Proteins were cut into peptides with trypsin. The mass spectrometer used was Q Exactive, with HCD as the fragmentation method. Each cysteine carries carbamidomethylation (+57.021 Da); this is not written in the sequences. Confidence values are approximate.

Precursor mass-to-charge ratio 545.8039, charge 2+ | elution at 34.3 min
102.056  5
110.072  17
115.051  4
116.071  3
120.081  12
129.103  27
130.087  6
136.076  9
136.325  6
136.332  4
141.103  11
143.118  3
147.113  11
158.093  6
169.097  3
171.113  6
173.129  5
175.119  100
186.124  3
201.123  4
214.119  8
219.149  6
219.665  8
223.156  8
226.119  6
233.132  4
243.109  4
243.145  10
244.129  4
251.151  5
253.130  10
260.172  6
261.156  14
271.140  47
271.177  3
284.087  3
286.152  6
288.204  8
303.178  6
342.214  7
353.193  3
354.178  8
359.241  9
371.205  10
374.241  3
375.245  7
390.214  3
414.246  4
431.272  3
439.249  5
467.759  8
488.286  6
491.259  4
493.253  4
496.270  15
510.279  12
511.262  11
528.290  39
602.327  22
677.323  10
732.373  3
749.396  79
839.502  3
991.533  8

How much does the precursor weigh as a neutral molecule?
Take the m/z, subtract 1.00728, multiply what remains by 2, and you get 1089.593 Da.

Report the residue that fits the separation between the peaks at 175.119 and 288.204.
Here the gap is 113.085, a match for leucine or isoleucine (L/I) with its residue mass of 113.084.

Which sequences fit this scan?
VK(gg)FNEALR
Certainty: secure

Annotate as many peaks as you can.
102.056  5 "imm E"
110.072  17 "none"
115.051  4 "none"
116.071  3 "none"
120.081  12 "imm F"
129.103  27 "none"
130.087  6 "none"
136.076  9 "none"
136.325  6 "none"
136.332  4 "none"
141.103  11 "none"
143.118  3 "none"
147.113  11 "none"
158.093  6 "y1-NH3"
169.097  3 "none"
171.113  6 "none"
173.129  5 "none"
175.119  100 "y1"
186.124  3 "none"
201.123  4 "none"
214.119  8 "none"
219.149  6 "none"
219.665  8 "none"
223.156  8 "none"
226.119  6 "none"
233.132  4 "none"
243.109  4 "none"
243.145  10 "none"
244.129  4 "none"
251.151  5 "none"
253.130  10 "none"
260.172  6 "none"
261.156  14 "none"
271.140  47 "none"
271.177  3 "y2-NH3"
284.087  3 "none"
286.152  6 "none"
288.204  8 "y2"
303.178  6 "none"
342.214  7 "b2"
353.193  3 "none"
354.178  8 "none"
359.241  9 "y3"
371.205  10 "none"
374.241  3 "none"
375.245  7 "none"
390.214  3 "none"
414.246  4 "none"
431.272  3 "none"
439.249  5 "none"
467.759  8 "none"
488.286  6 "y4"
491.259  4 "none"
493.253  4 "none"
496.270  15 "y7 2+"
510.279  12 "none"
511.262  11 "none"
528.290  39 "none"
602.327  22 "y5"
677.323  10 "none"
732.373  3 "b5"
749.396  79 "y6"
839.502  3 "none"
991.533  8 "y7"

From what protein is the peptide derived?
Phosphatidylinositol 4,5-bisphosphate 3-kinase catalytic subunit delta isoform (PIK3CD, O00329), residues 1017 to 1024.

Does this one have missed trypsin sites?
It has none.

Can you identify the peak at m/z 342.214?
For m/z 342.214, the assignment is b2: the first 2 residues (VK), charge 1+.